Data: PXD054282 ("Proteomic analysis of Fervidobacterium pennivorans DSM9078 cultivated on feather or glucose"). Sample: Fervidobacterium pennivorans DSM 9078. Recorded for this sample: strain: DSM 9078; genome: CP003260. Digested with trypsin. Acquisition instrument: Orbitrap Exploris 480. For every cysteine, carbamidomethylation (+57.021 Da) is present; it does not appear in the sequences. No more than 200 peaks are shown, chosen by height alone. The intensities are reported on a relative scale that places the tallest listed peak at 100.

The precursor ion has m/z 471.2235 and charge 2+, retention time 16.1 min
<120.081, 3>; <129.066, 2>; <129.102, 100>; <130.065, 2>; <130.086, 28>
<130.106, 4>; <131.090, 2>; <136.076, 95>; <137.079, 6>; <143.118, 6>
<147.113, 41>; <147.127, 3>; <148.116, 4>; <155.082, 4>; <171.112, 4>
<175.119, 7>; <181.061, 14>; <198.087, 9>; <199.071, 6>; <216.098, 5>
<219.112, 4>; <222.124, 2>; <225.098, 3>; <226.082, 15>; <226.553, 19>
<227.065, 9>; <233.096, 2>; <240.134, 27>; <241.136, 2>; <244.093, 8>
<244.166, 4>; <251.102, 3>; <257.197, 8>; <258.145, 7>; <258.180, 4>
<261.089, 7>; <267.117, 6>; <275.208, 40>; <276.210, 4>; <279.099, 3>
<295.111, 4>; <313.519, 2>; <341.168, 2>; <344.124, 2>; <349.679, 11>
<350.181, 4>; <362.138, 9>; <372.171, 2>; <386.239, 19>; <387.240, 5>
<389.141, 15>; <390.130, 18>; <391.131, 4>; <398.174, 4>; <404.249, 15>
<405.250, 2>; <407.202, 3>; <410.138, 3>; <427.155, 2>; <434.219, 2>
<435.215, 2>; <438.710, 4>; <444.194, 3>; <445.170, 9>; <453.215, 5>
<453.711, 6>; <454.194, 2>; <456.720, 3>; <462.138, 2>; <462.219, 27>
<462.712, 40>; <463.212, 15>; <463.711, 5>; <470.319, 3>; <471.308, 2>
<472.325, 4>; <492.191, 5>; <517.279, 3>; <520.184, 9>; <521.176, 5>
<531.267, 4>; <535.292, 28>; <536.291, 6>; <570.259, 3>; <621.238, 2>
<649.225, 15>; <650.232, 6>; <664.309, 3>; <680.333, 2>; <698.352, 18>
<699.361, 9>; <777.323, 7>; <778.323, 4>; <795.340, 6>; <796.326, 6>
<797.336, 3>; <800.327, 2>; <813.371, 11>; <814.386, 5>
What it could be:
* QDYMEKK	confident
Mods: none | Elemental formula: C40H64N10O14S | Mass error: +0.0 ppm | Intensity explained: 80% | Cleavages seen: 6 of 6 | Species: Fervidobacterium pennivorans | Termini: one end was not made by the enzyme
Identified fragments:
129.10 → y1-H2O
130.09 → y1-NH3
130.11 → y1-H2O M+1
131.09 → y1-NH3 M+1
136.08 → imm Y
137.08 → imm Y M+1
147.11 → y1
148.12 → y1 M+1
216.10 → a2
226.08 → b2-H2O
227.07 → b2-NH3
233.10 → int. ME-CO
240.13 → int. EK-H2O
241.14 → int. EK-H2O M+1
244.09 → b2
251.10 → int. DY-CO
257.20 → y2-H2O
258.15 → int. EK
258.18 → y2-NH3
261.09 → int. ME
267.12 → int. YM-CO
275.21 → y2
276.21 → y2 M+1
279.10 → int. DY
295.11 → int. YM
341.17 → y5-NH3^2+
349.68 → y5^2+
350.18 → y5^2+ M+1
386.24 → y3-H2O
387.24 → y3-H2O M+1
389.14 → b3-H2O
390.13 → b3-NH3
391.13 → b3-NH3 M+1
398.17 → b6^2+
404.25 → y3
405.25 → y3 M+1
407.20 → y6^2+
410.14 → int. DYM
462.22 → prec-H2O^2+
462.71 → prec-NH3^2+
463.21 → prec-NH3^2+ M+1
463.71 → prec-NH3^2+ M+2
517.28 → y4-H2O
520.18 → b4-H2O
521.18 → b4-NH3
535.29 → y4
536.29 → y4 M+1
649.23 → b5-H2O
650.23 → b5-H2O M+1
680.33 → y5-H2O
698.35 → y5
699.36 → y5 M+1
777.32 → b6-H2O
778.32 → b6-H2O M+1
795.34 → b6
813.37 → y6